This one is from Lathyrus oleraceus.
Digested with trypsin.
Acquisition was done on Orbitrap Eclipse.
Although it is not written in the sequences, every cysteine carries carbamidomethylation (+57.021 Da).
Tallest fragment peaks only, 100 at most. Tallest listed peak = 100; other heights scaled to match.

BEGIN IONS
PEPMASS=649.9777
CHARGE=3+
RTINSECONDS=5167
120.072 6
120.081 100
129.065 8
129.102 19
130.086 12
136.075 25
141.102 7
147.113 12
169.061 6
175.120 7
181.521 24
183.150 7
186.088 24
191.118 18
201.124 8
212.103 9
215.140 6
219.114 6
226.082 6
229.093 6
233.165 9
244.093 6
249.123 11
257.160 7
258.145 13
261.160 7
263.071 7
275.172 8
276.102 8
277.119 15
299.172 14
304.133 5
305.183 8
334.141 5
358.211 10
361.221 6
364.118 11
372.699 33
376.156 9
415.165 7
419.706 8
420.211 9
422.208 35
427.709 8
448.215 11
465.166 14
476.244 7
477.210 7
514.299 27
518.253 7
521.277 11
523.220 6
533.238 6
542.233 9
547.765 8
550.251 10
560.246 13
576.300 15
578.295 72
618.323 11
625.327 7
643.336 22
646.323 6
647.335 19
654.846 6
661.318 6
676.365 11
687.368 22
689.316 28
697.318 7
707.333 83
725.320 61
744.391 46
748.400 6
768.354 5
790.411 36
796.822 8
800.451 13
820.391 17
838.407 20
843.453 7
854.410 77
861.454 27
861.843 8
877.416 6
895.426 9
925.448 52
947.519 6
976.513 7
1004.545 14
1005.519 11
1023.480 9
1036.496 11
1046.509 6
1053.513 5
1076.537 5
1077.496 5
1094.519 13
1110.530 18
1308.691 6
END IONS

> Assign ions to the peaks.
- y1, 147.113
- y2, 275.172
- y3, 422.208
- y4, 521.277
- y5, 578.295
- y7, 854.410
- y7++, 427.709
- y8, 925.448
- y9, 1053.513
- y10, 1110.530
- b4, 465.166
- b6, 725.320
- b7, 838.407
- b8, 895.426
- b9, 1023.480
- b10, 1094.519
- y1-H2O, 129.102
- y1-NH3, 130.086
- y2-H2O, 257.160
- y2-NH3, 258.145
- y3-CH4SO, 358.211
- y5-CH4SO, 514.299
- y7-CH4SO, 790.411
- y8-CH4SO, 861.454
- y9-H2O++, 518.253
- b5-H2O, 560.246
- b6-CH4SO, 661.318
- b7-H2O, 820.391
- b8-H2O, 877.416
- b10-NH3, 1077.496
- GQ internal, 186.088
- AF-CO internal, 191.118
- AF internal, 219.114
- LF-CO internal, 233.165
- FE-CO internal, 249.123
- LF internal, 261.160
- M[+15.9949]D internal, 263.071
- M[+15.9949]Q internal, 276.102
- FE internal, 277.119
- LGQ internal, 299.172
- GVM[+15.9949] internal, 304.133
- FEG internal, 334.141
- TM[+15.9949]D internal, 364.118
- M[+15.9949]DL internal, 376.156
- M[+15.9949]DLF internal, 523.220
- imm(F), 120.081

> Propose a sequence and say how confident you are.
TTM[+15.9949]DLFLGQAFEGVM[+15.9949]QK, probability 99%